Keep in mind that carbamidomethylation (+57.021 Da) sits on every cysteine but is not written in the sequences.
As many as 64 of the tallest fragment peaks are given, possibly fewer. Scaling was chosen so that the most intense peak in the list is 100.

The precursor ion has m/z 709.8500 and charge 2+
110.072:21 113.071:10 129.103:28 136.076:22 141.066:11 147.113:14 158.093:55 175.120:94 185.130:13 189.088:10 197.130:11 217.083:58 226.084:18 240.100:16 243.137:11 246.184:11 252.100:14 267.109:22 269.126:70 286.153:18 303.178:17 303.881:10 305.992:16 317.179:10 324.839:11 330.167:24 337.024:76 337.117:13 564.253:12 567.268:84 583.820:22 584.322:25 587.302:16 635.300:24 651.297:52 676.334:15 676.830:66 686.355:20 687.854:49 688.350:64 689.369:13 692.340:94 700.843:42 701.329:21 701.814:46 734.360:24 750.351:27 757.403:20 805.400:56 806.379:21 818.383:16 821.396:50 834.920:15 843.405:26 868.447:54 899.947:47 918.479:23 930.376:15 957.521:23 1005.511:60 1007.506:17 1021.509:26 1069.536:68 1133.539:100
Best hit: [+43.0058]-NQQSLAVSNMGAR - 99%
Modifications: carbamylation on the N-terminus; Calculated mass: 1417.6732 Da; Protein: Tyrosine-protein phosphatase non-receptor type 9 (PTPN9, P43378); Residues: 489-501; Observed mass: 1417.685 Da; Residues the ladder does not order: N1-Q3, S8-M10, G11-A12
Ion assignments:
110.072 21 unassigned
113.071 10 unassigned
129.103 28 unassigned
136.076 22 unassigned
141.066 11 unassigned
147.113 14 unassigned
158.093 55 y1-NH3+
175.120 94 y1+
185.130 13 unassigned
189.088 10 unassigned
197.130 11 unassigned
217.083 58 unassigned
226.084 18 unassigned
240.100 16 unassigned
243.137 11 unassigned
246.184 11 unassigned
252.100 14 unassigned
267.109 22 unassigned
269.126 70 unassigned
286.153 18 y3-NH3+
303.178 17 y3+
303.881 10 unassigned
305.992 16 unassigned
317.179 10 unassigned
324.839 11 unassigned
330.167 24 unassigned
337.024 76 unassigned
337.117 13 unassigned
564.253 12 unassigned
567.268 84 unassigned
583.820 22 unassigned
584.322 25 unassigned
587.302 16 unassigned
635.300 24 y6+
651.297 52 unassigned
676.334 15 unassigned
676.830 66 unassigned
686.355 20 unassigned
687.854 49 unassigned
688.350 64 unassigned
689.369 13 unassigned
692.340 94 unassigned
700.843 42 prec-H2O++
701.329 21 prec-NH3++
701.814 46 unassigned
734.360 24 y7+
750.351 27 unassigned
757.403 20 unassigned
805.400 56 y8+
806.379 21 unassigned
818.383 16 unassigned
821.396 50 unassigned
834.920 15 unassigned
843.405 26 unassigned
868.447 54 unassigned
899.947 47 unassigned
918.479 23 y9+
930.376 15 unassigned
957.521 23 unassigned
1005.511 60 y10+
1007.506 17 unassigned
1021.509 26 unassigned
1069.536 68 unassigned
1133.539 100 unassigned

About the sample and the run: Species of origin: Homo sapiens. Proteolytic enzyme: trypsin. The method of fragmentation was HCD.